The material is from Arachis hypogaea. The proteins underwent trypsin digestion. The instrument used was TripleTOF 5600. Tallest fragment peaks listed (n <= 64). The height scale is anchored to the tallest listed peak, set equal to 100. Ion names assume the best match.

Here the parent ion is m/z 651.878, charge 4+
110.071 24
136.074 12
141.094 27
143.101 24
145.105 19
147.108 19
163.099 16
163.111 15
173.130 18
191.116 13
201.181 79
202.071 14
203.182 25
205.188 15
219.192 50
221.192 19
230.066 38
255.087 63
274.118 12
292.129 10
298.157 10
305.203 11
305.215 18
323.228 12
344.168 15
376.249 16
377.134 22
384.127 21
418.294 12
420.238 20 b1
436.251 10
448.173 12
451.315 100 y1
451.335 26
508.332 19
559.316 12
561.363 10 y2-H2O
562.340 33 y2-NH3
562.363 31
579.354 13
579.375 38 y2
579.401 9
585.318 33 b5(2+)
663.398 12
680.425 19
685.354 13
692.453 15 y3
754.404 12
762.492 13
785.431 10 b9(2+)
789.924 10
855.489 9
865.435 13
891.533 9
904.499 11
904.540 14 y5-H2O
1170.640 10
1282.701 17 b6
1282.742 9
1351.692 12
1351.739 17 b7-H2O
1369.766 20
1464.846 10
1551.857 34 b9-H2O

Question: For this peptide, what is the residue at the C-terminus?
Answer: The residue is lysine (K).

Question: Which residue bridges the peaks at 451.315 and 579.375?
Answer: gap=128.060; residue=glutamine (Q); residue mass=128.059

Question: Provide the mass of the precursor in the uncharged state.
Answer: 2603.483 Da, i.e. (m/z − 1.00728) × 4.

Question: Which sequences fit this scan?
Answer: (itraq8)-DSK(itraq8)DDISLSITELQK(itraq8) [99%]

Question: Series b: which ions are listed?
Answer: b1, b5, b6 and b9.

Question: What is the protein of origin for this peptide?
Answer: ATP synthase subunit gamma (Ahy_A10g047851, A0A445B3M2), residues 156 to 170.

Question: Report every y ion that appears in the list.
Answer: y1, y2 and y3.

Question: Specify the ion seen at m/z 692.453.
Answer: m/z 692.453 is due to y3, that is, the last 3 residues (LQK), charge 1+.